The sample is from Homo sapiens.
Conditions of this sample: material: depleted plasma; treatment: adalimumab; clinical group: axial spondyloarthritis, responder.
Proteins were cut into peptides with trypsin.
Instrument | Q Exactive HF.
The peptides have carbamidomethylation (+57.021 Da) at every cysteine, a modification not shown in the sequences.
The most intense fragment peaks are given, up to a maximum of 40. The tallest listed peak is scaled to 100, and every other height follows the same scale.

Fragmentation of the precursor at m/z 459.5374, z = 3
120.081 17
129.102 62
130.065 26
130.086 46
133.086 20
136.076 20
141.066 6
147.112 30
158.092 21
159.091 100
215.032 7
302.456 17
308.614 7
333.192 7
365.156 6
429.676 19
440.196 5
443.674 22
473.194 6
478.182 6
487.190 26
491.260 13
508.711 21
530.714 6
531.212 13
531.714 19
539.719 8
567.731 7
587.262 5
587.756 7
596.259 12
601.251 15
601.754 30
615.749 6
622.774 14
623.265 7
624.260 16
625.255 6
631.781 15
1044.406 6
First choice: NALFCLESAWK, carrying a calcium ion in place of two protons (+37.947 Da) at an undetermined site (90%)
Taxon: Homo sapiens
Precursor neutral mass: 1375.590 Da
Peaks accounted for:
  120.081 immonium F
  129.102 y1-H2O
  130.086 y1-NH3
  147.112 y1
  158.092 a2
  159.091 immonium W
  333.192 y2
  491.260 y4
  530.714 y8-H2O++
  531.212 y8-NH3++
  539.719 y8++
  587.262 y9-H2O++
  587.756 y9-NH3++
  596.259 y9++
  622.774 y10-H2O++
  623.265 y10-NH3++
  631.781 y10++
  1044.406 b9